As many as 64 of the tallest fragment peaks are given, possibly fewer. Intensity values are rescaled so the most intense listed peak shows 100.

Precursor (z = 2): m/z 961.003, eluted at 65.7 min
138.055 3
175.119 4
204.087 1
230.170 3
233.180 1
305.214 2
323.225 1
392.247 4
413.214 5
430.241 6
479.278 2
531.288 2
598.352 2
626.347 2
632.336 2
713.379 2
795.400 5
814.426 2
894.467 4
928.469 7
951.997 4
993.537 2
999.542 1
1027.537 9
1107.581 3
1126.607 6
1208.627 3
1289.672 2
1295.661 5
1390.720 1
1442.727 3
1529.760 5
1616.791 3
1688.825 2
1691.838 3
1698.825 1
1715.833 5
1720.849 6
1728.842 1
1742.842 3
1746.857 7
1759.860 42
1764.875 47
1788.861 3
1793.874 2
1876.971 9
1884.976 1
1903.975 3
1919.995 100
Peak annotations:
mz,ion
175.119,y1
305.214,intact tag
392.247,b1
413.214,y4-NH3
430.241,y4
479.278,b2
531.288,y5
598.352,a3
626.347,b3
632.336,y6
713.379,b4
795.400,y7
814.426,b5
894.467,y8
928.469,b6
951.997,precursor-H2O²⁺
993.537,y9
999.542,a7
1027.537,b7
1107.581,y10
1126.607,b8
1208.627,y11
1289.672,b9
1295.661,y12
1390.720,b10
1442.727,y13
1529.760,y14
Rank 1: [TMTpro]-SSFSTNVVYTTPGTR
Probability: 0.99
Formula: C78[13C]7H134N20[15N]2O28
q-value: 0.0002
Source protein: Adenylate cyclase type 1 (Adcy1, A0ABK0LB28)
Location: 549-563
Neutral mass: 1919.991 Da

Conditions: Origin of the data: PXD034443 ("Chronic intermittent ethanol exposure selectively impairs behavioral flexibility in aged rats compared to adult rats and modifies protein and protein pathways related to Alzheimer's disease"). This sample is of Rattus norvegicus origin. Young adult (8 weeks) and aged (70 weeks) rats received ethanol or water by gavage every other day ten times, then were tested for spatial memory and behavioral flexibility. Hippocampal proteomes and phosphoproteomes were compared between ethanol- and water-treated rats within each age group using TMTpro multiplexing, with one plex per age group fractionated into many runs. Experimental condition: material: hippocampus; time: young adult (8 weeks old at start); tmt mix: ethanol gavage and water gavage rats; fraction: 6. Digestion was done with trypsin. The peptides were measured on Q Exactive HF.